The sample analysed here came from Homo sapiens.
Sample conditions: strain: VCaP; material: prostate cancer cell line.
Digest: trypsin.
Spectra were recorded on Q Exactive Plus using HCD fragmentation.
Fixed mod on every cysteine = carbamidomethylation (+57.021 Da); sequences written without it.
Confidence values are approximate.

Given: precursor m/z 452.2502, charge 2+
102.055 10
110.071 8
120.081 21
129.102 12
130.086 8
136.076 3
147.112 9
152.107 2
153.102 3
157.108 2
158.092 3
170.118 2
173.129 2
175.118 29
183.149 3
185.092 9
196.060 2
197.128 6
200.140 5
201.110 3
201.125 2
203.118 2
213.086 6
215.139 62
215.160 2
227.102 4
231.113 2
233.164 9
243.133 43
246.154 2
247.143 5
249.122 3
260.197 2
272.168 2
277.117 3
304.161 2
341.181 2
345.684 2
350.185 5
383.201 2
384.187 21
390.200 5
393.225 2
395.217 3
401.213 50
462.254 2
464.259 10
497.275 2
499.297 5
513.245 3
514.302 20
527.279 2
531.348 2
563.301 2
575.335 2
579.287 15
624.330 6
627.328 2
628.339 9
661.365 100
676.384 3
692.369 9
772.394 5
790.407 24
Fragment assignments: 102.055 is Imm-E; 120.081 is Imm-F; 157.108 is y1-H2O; 158.092 is y1-NH3; 175.118 is y1; 215.139 is a2; 227.102 is internal PE; 243.133 is b2; 249.122 is internal EF-CO; 277.117 is internal EF; 304.161 is y2; 383.201 is y3-H2O; 384.187 is y3-NH3; 390.200 is b3; 401.213 is y3; 497.275 is y4-NH3; 514.302 is y4; 661.365 is y5; 772.394 is y6-H2O; 790.407 is y6
Proposed peptides:
* LEFLPER (99%)
PTMs: none
Precursor mass error: -0.4 ppm
Explained intensity: 67%
Backbone bonds with an ion: 6 of 6
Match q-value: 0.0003
Source protein: RNA polymerase II-associated protein 1 (RPAP1, Q9BWH6)
Neutral mass: 902.486 Da